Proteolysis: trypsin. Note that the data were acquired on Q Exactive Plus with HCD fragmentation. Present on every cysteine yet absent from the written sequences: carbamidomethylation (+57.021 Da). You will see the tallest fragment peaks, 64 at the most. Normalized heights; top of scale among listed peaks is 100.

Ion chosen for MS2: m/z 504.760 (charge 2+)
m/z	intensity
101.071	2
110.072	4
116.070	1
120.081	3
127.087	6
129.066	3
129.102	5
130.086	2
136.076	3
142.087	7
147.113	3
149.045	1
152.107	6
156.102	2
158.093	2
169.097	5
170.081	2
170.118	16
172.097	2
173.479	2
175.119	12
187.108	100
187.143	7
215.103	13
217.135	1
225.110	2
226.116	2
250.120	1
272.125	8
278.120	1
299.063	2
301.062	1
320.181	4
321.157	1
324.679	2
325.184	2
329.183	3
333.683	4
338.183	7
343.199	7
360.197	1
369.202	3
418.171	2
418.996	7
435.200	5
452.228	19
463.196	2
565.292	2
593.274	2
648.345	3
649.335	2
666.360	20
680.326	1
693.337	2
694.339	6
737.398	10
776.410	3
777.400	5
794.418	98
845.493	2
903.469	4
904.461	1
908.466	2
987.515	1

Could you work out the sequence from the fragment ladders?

Precursor (2+) at m/z 504.760: neutral mass 1007.505 Da.

Here is the y series, read from the C-terminus and starting from water plus a proton (19.018):
y1 175.119: +156.101 = R
y2 338.183: +163.064 = Y
y3 452.228: +114.045 = N
y? 666.360: +214.132 = maybe L/I + T; order not shown
y? 737.398: +71.038 = A
y? 794.418: +57.020 = G
Remaining mass between the last y ion and MH+: 214.09 = maybe D + V; order not shown

b series, reading in from the N-terminus, initial value a proton (1.007):
b2 215.103: +214.096 = maybe D + V; order not shown
b3 272.125: +57.022 = G

So far the sequence reads {214.096}GA{214.132}NYR, with masses in place of the unread parts.

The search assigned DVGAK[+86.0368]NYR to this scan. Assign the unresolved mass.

214.096 Da is DV, whose residues add up to 214.095.
214.132 Da is K[+86.0368], whose residues add up to 214.132.
The whole peptide comes to 1007.504 Da, against 1007.505 measured.

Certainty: strong
Matched peaks: a2 = 187.108 | y6 = 794.418 | y4 = 666.360 | y3 = 452.228 | b2 = 215.103 | y1 = 175.119 | y5 = 737.398 | b3 = 272.125 | y2 = 338.183 | int. GAK[+86.0368] = 343.199 | y3-NH3 = 435.200 | y4²⁺ = 333.683 | int. GA = 129.066 | immonium Y = 136.076 | int. K[+86.0368]N = 329.183 | y5²⁺ = 369.202 | y4-H2O = 648.345 | y4-NH3 = 649.335 | int. GA-CO = 101.071 | y1-NH3 = 158.093 | y2-NH3 = 321.157